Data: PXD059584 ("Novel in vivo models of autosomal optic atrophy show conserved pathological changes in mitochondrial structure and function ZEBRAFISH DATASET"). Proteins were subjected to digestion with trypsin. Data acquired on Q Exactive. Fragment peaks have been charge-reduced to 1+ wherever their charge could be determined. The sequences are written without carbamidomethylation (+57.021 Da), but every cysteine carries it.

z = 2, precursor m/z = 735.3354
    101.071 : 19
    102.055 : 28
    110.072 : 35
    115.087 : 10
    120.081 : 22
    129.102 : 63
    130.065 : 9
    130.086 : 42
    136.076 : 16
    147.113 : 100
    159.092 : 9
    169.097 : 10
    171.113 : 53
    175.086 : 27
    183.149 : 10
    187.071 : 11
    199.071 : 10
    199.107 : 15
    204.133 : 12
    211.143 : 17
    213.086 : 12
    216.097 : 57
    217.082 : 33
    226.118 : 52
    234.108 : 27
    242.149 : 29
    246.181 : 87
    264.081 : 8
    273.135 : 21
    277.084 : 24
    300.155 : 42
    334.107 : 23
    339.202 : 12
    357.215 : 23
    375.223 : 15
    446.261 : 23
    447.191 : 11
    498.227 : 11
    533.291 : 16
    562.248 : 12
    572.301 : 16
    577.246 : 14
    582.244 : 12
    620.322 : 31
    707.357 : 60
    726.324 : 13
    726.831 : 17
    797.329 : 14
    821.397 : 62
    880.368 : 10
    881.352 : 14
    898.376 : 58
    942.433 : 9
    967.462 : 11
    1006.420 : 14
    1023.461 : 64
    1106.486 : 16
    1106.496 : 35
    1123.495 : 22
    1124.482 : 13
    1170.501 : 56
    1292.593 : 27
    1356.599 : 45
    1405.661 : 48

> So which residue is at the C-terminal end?
It is lysine (K).

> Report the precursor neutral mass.
1468.656 Da = 2 × (m/z − 1.00728).

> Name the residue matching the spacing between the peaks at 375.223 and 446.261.
Gap 71.038: alanine (A), residue mass 71.037.

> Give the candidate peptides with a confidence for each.
1. LGEM[Oxidation]W[Oxidation]NSSSAEVK (probable, 90%)

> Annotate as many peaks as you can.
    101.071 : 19 [none]
    102.055 : 28 [imm E]
    110.072 : 35 [none]
    115.087 : 10 [none]
    120.081 : 22 [none]
    129.102 : 63 [y1-H2O]
    130.065 : 9 [none]
    130.086 : 42 [y1-NH3]
    136.076 : 16 [none]
    147.113 : 100 [y1]
    159.092 : 9 [imm W]
    169.097 : 10 [none]
    171.113 : 53 [b2]
    175.086 : 27 [none]
    183.149 : 10 [none]
    187.071 : 11 [internal GE]
    199.071 : 10 [none]
    199.107 : 15 [none]
    204.133 : 12 [none]
    211.143 : 17 [none]
    213.086 : 12 [none]
    216.097 : 57 [none]
    217.082 : 33 [none]
    226.118 : 52 [none]
    234.108 : 27 [none]
    242.149 : 29 [none]
    246.181 : 87 [y2]
    264.081 : 8 [none]
    273.135 : 21 [none]
    277.084 : 24 [internal EM[Oxidation]]
    300.155 : 42 [b3]
    334.107 : 23 [internal GEM[Oxidation]]
    339.202 : 12 [none]
    357.215 : 23 [y3-H2O]
    375.223 : 15 [y3]
    446.261 : 23 [y4]
    447.191 : 11 [b4]
    498.227 : 11 [none]
    533.291 : 16 [y5]
    562.248 : 12 [none]
    572.301 : 16 [none]
    577.246 : 14 [y10-NH3++]
    582.244 : 12 [none]
    620.322 : 31 [y6]
    707.357 : 60 [y7]
    726.324 : 13 [precursor-H2O++]
    726.831 : 17 [precursor-H2O++ iso1]
    797.329 : 14 [none]
    821.397 : 62 [y8]
    880.368 : 10 [none]
    881.352 : 14 [none]
    898.376 : 58 [none]
    942.433 : 9 [none]
    967.462 : 11 [none]
    1006.420 : 14 [none]
    1023.461 : 64 [none]
    1106.486 : 16 [none]
    1106.496 : 35 [none]
    1123.495 : 22 [none]
    1124.482 : 13 [none]
    1170.501 : 56 [y10]
    1292.593 : 27 [none]
    1356.599 : 45 [none]
    1405.661 : 48 [none]

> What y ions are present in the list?
y1, y2, y3, y4, y5, y6, y7, y8 and y10.